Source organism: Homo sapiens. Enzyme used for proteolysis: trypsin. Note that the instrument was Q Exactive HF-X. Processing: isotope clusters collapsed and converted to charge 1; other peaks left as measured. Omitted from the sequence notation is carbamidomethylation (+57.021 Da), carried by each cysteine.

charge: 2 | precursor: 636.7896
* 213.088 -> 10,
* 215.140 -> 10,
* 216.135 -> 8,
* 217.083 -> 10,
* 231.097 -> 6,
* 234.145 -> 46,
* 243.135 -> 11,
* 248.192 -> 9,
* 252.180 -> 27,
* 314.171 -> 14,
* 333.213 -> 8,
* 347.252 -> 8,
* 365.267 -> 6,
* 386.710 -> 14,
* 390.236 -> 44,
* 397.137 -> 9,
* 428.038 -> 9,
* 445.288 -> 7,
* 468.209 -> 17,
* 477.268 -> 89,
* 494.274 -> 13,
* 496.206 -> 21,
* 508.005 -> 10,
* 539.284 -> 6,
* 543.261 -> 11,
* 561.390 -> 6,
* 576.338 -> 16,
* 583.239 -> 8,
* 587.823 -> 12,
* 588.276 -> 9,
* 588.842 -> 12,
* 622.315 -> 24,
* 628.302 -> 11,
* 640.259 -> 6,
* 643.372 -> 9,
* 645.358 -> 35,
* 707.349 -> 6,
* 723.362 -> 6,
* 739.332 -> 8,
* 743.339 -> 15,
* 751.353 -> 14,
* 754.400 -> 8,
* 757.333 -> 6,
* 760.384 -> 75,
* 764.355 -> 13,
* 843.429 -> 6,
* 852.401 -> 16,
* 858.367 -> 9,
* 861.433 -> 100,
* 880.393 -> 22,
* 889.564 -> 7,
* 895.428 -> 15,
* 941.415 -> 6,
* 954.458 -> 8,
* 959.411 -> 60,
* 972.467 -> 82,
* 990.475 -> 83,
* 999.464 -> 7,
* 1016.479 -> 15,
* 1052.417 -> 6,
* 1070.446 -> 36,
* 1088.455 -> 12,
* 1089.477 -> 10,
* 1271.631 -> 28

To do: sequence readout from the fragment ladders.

The 2+ precursor at m/z 636.7896 corresponds to a neutral mass of 1271.565 Da.

From a start of water plus a proton (19.018), the y ions read from the C-terminal end:
y2 234.145: +215.127 = a mass that would fit K + S
y3 333.213: +99.068 = V
y4 390.236: +57.023 = G
y5 477.268: +87.032 = S
y6 576.338: +99.070 = V
y7 743.339: +167.001 = S(+79.97)
y8 858.367: +115.028 = D
y9 959.411: +101.044 = T
y10 1088.455: +129.044 = E
What remains between the final y ion and the whole peptide (MH+)? 184.12 = a mass that would fit A + L/I

Putting the steps together: [gap 184.12]ETDS[Phospho]VSGV[gap 215.127]. This is not a full sequence.

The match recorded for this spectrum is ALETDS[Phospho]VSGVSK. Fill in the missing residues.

The gap of 184.12 is AL, calculated 184.121.
The gap of 215.127 is SK, calculated 215.127.
Calculated mass 1271.565 Da; observed 1271.565 Da.

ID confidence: almost certain, 99%
Peak assignments: {"213.09": "ET-H2O internal", "215.14": "LE-CO internal", "216.14": "y2-H2O", "217.08": "TD internal", "231.10": "ET internal", "234.15": "y2", "243.14": "LE internal", "314.17": "b3", "333.21": "y3", "390.24": "y4", "477.27": "y5", "576.34": "y6", "645.36": "y7-H3PO4", "743.34": "y7", "760.38": "y8-H3PO4", "858.37": "y8", "861.43": "y9-H3PO4", "959.41": "y9", "990.48": "y10-H3PO4", "1070.45": "y10-H2O", "1088.46": "y10"}